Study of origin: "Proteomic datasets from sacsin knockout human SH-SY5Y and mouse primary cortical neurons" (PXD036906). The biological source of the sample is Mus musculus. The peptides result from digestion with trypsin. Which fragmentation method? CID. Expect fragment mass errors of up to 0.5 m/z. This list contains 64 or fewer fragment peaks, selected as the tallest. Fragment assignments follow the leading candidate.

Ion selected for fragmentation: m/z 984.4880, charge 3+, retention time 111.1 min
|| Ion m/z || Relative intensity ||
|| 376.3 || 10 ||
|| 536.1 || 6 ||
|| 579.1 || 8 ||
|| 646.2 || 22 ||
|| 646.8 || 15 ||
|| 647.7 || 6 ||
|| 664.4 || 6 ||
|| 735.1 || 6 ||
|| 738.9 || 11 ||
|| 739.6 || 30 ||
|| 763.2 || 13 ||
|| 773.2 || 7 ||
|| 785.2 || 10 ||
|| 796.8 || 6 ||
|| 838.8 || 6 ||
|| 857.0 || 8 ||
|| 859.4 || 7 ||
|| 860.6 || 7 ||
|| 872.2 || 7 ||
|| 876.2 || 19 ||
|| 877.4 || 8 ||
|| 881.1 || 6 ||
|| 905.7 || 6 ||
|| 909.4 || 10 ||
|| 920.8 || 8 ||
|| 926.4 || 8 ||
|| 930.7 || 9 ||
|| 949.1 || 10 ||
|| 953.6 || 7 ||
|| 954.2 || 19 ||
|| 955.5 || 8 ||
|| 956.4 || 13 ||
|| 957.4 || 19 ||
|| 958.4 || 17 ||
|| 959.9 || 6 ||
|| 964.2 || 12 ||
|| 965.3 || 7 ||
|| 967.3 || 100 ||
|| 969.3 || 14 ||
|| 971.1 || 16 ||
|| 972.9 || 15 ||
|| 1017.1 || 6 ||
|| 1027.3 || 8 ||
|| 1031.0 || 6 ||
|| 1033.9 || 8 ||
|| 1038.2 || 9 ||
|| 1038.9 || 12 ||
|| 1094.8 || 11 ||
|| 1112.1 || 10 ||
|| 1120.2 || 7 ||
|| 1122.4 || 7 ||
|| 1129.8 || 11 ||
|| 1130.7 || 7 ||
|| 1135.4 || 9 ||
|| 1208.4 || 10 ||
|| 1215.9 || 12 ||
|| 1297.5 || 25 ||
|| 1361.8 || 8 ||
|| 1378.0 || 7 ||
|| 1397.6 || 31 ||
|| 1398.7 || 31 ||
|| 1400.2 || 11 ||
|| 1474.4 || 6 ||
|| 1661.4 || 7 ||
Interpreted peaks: 376.3: y1 +K[TMT6plex], 536.1: y2 +C[Carbamidomethyl], 1135.4: y6, 646.2: y7++ +R, 796.8: y10++ +DAD, 1038.9: y14++, 1094.8: y15++ +L, 1215.9: y18++ +GIA, 1297.5: y19++ +Y, 579.1: b3 +[TMT6plex]-EYG, 763.2: b5 +IA, 876.2: b6 +L, 1474.4: b11, 773.2: b12++ +A, 1208.4: b18++, 954.2: y5-H2O, 955.5: b7-H2O, 735.1: a5
Peptide: [TMT6plex]-EYGIALPC[Carbamidomethyl]LLDADRYFC[Carbamidomethyl]EC[Carbamidomethyl]K[TMT6plex]
Reliability: 0.99
Mods: a TMT 6/10/11-plex tag on the N-terminus, carbamidomethylation on C8, carbamidomethylation on C17, carbamidomethylation on C19 and a TMT 6/10/11-plex tag on K20
Monoisotopic mass: 2950.4433 Da
Explained intensity: 27%
Cleavages seen: 12 of 19
Protein's organism: Mus musculus